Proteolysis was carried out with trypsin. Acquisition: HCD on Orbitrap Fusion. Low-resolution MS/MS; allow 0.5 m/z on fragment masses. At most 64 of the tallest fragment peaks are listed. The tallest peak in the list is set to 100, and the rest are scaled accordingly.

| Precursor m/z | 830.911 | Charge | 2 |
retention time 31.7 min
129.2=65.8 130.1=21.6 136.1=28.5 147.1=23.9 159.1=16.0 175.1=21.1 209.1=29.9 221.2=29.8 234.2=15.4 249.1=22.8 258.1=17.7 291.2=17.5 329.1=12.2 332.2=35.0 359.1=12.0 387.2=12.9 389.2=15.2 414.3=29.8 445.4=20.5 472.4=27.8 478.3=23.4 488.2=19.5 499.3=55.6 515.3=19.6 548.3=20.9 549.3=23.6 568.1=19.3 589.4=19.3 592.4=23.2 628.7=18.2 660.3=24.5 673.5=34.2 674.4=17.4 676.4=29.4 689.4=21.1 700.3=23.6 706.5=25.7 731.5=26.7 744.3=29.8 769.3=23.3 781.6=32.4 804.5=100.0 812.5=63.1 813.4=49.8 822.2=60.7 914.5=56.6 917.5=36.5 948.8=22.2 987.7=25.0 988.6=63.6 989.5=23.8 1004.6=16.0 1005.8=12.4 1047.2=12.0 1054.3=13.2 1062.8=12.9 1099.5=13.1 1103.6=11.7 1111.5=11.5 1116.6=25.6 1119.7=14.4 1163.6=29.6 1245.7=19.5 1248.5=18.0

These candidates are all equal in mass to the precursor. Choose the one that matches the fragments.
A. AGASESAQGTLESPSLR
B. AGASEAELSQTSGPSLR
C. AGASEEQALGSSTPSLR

The peptide is AGASEEQALGSSTPSLR (C).

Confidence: confident
Peak annotations: 175.1 -> y1 | 472.4 -> y4 | 660.3 -> y6 | 804.5 -> y8 | 917.5 -> y9 | 988.6 -> y10 | 1116.6 -> y11 | 1245.7 -> y12 | 731.5 -> y14 2+ | 129.2 -> b2 | 673.5 -> b7 | 744.3 -> b8 | 914.5 -> b10 | 822.2 -> parent-H2O 2+ | 674.4 -> b7 isotope | 989.5 -> y10 isotope